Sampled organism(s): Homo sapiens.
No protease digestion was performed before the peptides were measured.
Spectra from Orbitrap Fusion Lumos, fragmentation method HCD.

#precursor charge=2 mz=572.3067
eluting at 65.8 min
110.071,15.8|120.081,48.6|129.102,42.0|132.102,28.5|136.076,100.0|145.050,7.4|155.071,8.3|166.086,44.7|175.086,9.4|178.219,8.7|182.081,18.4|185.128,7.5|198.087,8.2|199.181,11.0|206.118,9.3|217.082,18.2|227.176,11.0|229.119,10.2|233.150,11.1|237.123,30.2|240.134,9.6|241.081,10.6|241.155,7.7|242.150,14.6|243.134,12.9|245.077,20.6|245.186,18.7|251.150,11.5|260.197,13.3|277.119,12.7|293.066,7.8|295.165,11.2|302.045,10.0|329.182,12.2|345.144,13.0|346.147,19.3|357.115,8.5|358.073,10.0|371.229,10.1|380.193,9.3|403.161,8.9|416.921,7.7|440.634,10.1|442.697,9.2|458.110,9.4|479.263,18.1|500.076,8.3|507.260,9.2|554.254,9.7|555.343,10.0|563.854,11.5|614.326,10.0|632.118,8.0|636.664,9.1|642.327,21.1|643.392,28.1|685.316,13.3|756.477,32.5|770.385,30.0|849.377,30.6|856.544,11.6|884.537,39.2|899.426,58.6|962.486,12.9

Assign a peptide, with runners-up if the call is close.
#1 IHEVYQELI (99%)

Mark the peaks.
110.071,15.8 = imm(H)|120.081,48.6 = ?|129.102,42.0 = ?|132.102,28.5 = y1+|136.076,100.0 = imm(Y)|145.050,7.4 = ?|155.071,8.3 = ?|166.086,44.7 = ?|175.086,9.4 = ?|178.219,8.7 = ?|182.081,18.4 = ?|185.128,7.5 = ?|198.087,8.2 = ?|199.181,11.0 = ?|206.118,9.3 = ?|217.082,18.2 = ?|227.176,11.0 = y2-H2O+|229.119,10.2 = ?|233.150,11.1 = ?|237.123,30.2 = ?|240.134,9.6 = b4++|241.081,10.6 = ?|241.155,7.7 = ?|242.150,14.6 = ?|243.134,12.9 = ?|245.077,20.6 = ?|245.186,18.7 = y2+|251.150,11.5 = b2+|260.197,13.3 = ?|277.119,12.7 = ?|293.066,7.8 = ?|295.165,11.2 = ?|302.045,10.0 = ?|329.182,12.2 = ?|345.144,13.0 = ?|346.147,19.3 = ?|357.115,8.5 = ?|358.073,10.0 = ?|371.229,10.1 = ?|380.193,9.3 = b3+|403.161,8.9 = ?|416.921,7.7 = ?|440.634,10.1 = ?|442.697,9.2 = ?|458.110,9.4 = ?|479.263,18.1 = b4+|500.076,8.3 = ?|507.260,9.2 = ?|554.254,9.7 = ?|555.343,10.0 = ?|563.854,11.5 = ?|614.326,10.0 = a5+|632.118,8.0 = ?|636.664,9.1 = ?|642.327,21.1 = b5+|643.392,28.1 = ?|685.316,13.3 = ?|756.477,32.5 = ?|770.385,30.0 = b6+|849.377,30.6 = ?|856.544,11.6 = ?|884.537,39.2 = ?|899.426,58.6 = b7+|962.486,12.9 = ?

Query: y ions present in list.
y1 and y2.

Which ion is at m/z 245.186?
The signal at m/z 245.186 is annotated y2+: the last 2 residues (LI), charge 1+.

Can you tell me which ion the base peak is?
m/z 136.076, ion imm(Y), the immonium ion of tyrosine.

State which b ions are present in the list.
b2, b3, b4, b5, b6 and b7.